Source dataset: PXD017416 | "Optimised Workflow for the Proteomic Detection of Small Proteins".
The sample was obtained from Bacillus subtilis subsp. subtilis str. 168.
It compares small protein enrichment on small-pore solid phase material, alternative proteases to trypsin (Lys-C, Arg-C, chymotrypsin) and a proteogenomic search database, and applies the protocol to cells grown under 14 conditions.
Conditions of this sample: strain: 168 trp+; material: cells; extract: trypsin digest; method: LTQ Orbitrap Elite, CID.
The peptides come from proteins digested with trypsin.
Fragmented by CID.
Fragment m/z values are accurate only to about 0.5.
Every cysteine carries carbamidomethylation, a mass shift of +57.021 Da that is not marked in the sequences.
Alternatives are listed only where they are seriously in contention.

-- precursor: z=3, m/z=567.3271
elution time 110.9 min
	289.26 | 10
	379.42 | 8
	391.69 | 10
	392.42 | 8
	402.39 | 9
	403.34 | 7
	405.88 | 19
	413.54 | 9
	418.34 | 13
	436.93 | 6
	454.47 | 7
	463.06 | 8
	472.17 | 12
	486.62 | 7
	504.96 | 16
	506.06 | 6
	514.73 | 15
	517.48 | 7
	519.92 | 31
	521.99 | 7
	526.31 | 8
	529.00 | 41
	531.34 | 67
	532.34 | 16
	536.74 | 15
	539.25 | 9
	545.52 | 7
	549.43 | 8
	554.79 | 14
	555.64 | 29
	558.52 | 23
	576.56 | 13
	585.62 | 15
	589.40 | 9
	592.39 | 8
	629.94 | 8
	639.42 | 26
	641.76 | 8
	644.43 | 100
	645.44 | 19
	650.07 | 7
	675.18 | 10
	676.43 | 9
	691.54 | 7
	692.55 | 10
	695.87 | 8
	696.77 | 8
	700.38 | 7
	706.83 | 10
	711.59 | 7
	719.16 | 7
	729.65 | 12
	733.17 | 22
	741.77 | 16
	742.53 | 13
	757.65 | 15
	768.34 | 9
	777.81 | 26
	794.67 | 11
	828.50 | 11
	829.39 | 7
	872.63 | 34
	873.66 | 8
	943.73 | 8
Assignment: KTGMLPTVDIIELAAK
ID confidence: 99%
Close rivals: none
Error: +0.3 ppm
Share of listed intensity explained: 54%
Cleavages seen: 7 of 15
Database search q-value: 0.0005
Fragment assignments:
  289.26 y3
  379.42 y7^2
  402.39 y4
  418.34 b4
  436.93 y8^2
  486.62 y9^2
  519.92 b10-H2O^2
  529.00 b10^2
  531.34 y5 or b5
  576.56 b11-H2O^2 or y11-H2O^2
  585.62 y11^2 or b11^2
  644.43 y6
  645.44 y6 13C
  650.07 b12^2
  706.83 b13^2
  711.59 b7-H2O
  729.65 b7
  733.17 b14-H2O^2
  757.65 y7
  777.81 b15^2 or y15-H2O^2
  828.50 b8
  829.39 b8 13C
  872.63 y8
  873.66 y8 13C
  943.73 b9